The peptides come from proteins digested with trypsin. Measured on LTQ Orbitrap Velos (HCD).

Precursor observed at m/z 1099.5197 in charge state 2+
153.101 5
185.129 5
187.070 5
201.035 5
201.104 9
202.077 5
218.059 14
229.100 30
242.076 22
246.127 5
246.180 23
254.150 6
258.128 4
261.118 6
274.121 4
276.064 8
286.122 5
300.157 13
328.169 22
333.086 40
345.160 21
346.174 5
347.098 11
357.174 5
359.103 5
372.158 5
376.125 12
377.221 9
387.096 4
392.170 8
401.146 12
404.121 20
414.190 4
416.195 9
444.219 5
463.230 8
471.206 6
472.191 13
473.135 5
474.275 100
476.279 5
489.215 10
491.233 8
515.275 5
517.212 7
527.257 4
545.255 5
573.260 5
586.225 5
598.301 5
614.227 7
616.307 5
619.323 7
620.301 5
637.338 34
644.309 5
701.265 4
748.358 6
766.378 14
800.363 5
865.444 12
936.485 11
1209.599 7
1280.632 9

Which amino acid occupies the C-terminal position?
Lysine (K).

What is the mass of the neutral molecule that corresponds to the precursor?
In daltons, 2197.025, from (m/z − 1.00728) × 2.

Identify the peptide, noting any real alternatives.
GC(cam)DALNSSLAC(cam)LAVEYPMVK (confidence 99%)

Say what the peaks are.
- y4, 474.275
- b3, 333.086
- y5, 637.338
- int PM, 229.100
- y2, 246.180
- int PMV, 328.169
- int LAC(cam), 345.160
- b4, 404.121
- y6, 766.378
- b2, 218.059
- int DAL, 300.157
- a4, 376.125
- y7, 865.444
- y8, 936.485
- a5, 489.215
- int PM-CO, 201.104
- y11, 1280.632
- int AC(cam)LA, 416.195
- y3, 377.221
- int C(cam)D, 276.064
- int YPMV, 491.233
- b5, 517.212
- y10, 1209.599
- b6-NH3, 614.227
- int DA, 187.070
- int AL, 185.129
- int C(cam)L-CO, 246.127
- int C(cam)L, 274.121

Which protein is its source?
Phosducin (Pdc, Q9QW08), residues 145 to 164.

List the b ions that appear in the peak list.
b2, b3, b4 and b5.